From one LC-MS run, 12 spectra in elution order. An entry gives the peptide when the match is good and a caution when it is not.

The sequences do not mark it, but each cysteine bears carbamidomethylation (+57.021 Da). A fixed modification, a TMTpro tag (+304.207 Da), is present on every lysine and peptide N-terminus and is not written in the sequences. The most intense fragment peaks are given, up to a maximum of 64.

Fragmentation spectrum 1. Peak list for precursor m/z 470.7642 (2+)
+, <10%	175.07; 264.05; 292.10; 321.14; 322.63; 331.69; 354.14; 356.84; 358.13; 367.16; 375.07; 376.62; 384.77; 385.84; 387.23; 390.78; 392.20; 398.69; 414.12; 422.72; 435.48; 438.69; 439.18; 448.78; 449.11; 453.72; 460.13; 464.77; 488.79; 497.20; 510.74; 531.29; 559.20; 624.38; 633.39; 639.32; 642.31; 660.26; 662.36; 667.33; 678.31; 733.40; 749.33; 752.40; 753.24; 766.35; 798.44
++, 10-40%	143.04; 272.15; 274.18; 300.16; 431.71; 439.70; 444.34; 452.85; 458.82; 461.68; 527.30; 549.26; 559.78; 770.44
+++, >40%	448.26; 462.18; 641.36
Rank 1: no reliable match
Measured neutral mass: 939.514 Da

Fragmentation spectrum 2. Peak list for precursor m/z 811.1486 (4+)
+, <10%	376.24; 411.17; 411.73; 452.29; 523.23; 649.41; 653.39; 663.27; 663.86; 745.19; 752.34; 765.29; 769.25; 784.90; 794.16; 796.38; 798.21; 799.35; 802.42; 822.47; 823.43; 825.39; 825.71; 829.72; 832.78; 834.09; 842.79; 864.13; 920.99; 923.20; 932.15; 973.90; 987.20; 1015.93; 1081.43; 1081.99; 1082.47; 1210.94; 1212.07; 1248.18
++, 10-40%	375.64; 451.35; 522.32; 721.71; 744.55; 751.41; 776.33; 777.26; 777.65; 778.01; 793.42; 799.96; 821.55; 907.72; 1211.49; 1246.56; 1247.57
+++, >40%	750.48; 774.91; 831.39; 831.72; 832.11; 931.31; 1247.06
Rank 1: unidentified
Measured neutral mass: 3240.565 Da

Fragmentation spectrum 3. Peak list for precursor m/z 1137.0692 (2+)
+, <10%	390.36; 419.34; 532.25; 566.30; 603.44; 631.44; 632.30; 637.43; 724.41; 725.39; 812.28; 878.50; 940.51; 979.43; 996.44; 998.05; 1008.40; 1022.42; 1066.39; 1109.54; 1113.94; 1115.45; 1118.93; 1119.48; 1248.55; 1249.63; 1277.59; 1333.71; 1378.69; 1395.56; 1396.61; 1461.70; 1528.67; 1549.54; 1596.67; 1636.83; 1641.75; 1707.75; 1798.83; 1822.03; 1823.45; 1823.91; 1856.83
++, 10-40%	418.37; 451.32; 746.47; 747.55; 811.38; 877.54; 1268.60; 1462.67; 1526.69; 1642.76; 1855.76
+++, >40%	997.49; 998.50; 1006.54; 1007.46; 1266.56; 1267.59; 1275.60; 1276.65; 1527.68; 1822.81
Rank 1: unknown
Measured neutral mass: 2272.124 Da

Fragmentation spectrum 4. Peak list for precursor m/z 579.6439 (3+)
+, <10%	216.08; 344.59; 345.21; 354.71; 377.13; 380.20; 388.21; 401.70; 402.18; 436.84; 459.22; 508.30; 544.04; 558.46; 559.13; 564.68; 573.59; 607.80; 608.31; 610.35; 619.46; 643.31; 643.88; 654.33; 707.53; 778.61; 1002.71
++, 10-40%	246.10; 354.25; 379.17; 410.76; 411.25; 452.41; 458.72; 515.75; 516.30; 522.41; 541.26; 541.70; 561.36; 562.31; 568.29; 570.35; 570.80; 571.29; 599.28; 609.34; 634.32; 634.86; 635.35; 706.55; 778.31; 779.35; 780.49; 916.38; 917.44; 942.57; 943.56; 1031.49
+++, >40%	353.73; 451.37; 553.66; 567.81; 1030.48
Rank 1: no reliable match
Measured neutral mass: 1735.910 Da

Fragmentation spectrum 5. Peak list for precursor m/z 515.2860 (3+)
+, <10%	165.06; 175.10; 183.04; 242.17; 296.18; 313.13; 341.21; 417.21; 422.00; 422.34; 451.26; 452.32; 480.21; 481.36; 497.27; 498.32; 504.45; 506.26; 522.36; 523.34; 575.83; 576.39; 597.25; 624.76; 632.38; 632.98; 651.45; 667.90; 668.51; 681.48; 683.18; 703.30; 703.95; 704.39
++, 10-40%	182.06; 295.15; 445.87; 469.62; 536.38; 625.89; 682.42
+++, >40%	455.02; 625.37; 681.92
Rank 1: unknown
Measured neutral mass: 1542.836 Da

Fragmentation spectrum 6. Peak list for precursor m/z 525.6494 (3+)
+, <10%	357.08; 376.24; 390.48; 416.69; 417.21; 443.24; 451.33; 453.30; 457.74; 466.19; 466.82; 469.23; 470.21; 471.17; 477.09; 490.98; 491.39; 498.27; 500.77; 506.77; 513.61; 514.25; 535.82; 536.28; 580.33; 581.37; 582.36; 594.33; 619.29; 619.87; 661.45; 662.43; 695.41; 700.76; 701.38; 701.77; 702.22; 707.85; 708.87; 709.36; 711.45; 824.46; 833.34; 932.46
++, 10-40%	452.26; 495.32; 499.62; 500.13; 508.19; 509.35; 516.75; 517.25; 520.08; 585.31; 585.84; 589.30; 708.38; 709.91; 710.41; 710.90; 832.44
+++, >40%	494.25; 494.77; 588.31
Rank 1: APDGLRPLLYR (fair, 80%)
Measured neutral mass: 1573.926 Da
Assignments: 376.24 [b1], 451.33 [y3], 494.77 [y8²⁺], 588.31 [b3], 589.30 [b3+i], 661.45 [y5]

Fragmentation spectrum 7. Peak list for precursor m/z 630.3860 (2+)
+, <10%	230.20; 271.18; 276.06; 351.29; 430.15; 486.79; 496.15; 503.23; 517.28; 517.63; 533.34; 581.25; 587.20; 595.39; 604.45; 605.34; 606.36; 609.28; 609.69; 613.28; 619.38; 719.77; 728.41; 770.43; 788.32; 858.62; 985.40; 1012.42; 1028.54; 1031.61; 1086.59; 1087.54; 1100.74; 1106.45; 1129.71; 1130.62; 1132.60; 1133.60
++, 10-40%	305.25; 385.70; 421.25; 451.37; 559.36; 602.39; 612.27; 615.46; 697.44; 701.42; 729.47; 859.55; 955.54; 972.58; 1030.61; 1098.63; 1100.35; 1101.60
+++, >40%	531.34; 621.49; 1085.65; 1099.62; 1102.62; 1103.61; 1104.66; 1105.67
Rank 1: PEVASALLR (good, 90%)
Measured neutral mass: 1258.757 Da
Assignments: 503.23 [a2], 531.34 [b2], 559.36 [y5], 602.39 [a3], 612.27 [b3-H2O or y6-H2O], 621.49 [precursor-H2O²⁺], 701.42 [b4], 729.47 [y7], 770.43 [b5-H2O], 788.32 [b5], 858.62 [y8], 859.55 [b6], 972.58 [b7], 1085.65 [b8], 1086.59 [b8+i]

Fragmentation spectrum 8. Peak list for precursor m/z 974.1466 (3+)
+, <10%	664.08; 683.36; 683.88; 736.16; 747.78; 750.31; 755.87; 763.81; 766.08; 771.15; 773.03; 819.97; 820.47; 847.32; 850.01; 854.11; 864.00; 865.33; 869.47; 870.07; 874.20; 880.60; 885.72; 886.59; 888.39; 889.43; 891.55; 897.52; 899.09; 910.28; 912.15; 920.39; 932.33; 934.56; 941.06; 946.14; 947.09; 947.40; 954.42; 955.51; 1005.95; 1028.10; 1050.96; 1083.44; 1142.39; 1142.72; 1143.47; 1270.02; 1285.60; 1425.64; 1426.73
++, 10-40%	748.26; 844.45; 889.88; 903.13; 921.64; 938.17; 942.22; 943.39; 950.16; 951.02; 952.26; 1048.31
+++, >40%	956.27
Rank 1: no reliable match
Measured neutral mass: 2919.418 Da

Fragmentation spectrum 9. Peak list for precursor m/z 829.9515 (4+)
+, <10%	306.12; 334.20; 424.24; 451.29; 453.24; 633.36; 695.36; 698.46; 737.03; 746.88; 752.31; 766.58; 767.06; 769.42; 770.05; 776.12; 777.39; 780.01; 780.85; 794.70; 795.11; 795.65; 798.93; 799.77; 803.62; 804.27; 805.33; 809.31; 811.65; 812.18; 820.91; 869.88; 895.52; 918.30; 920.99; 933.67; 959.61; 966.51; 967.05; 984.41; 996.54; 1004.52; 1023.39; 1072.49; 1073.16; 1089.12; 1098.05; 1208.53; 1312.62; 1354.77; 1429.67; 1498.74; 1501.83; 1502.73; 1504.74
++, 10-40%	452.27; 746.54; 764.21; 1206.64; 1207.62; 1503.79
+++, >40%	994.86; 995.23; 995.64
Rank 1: unknown
Measured neutral mass: 3315.777 Da

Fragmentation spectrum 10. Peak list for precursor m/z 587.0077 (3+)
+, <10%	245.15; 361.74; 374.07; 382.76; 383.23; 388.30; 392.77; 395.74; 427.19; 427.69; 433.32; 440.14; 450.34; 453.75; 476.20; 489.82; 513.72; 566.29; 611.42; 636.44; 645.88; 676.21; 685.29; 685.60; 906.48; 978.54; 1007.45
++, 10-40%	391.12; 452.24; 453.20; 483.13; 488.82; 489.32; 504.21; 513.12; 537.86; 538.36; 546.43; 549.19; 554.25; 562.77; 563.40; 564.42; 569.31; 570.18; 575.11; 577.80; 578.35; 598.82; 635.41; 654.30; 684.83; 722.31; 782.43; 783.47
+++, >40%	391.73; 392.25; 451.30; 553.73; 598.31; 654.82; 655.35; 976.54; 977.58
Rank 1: IQPFDAPFSK with an M+1 precursor (good, 90%)
Measured neutral mass: 1758.001 Da (M+1 peak)
Assignments: 391.73 [y4²⁺], 427.19 [y5²⁺], 433.32 [y1-H2O], 451.30 [y1], 452.24 [y1+i], 453.75 [b5²⁺], 488.82 [b6²⁺], 538.36 [y2], 546.43 [b2], 654.82 [b9²⁺], 685.29 [y3], 782.43 [y4], 783.47 [y4+i], 976.54 [b6]

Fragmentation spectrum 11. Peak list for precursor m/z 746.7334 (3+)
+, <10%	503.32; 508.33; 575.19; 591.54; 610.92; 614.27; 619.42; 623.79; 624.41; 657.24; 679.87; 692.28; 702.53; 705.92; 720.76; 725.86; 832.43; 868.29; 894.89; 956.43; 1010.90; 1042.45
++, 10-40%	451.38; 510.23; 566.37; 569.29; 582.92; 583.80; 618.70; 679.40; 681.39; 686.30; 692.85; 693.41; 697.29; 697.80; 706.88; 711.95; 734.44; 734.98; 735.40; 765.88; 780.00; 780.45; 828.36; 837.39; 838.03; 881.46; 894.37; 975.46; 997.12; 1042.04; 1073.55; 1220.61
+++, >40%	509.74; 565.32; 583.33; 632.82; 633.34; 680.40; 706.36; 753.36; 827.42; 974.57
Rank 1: no peptide assigned
Measured neutral mass: 2237.178 Da

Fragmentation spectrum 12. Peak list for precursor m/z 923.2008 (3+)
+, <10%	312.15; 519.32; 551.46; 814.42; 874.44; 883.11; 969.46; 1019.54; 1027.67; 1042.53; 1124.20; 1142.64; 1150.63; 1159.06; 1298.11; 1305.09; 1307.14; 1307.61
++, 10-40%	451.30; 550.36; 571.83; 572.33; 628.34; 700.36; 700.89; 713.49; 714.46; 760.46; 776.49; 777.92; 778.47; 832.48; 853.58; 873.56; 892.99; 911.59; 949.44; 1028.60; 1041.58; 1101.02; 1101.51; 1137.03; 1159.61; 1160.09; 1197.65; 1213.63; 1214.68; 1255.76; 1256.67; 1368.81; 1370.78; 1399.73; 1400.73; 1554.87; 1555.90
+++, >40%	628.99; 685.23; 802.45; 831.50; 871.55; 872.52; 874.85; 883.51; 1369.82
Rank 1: unidentified
Measured neutral mass: 2766.581 Da

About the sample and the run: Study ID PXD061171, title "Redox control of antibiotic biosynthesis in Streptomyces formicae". Source species: Streptomyces formicae. Sample details: material: whole-cell biomass; medium: SFM agar; time: 5 days growth. The digest was prepared with trypsin. MS/MS on Orbitrap Eclipse, fragmentation by CID. MS2 resolution: low (0.5 m/z tolerance).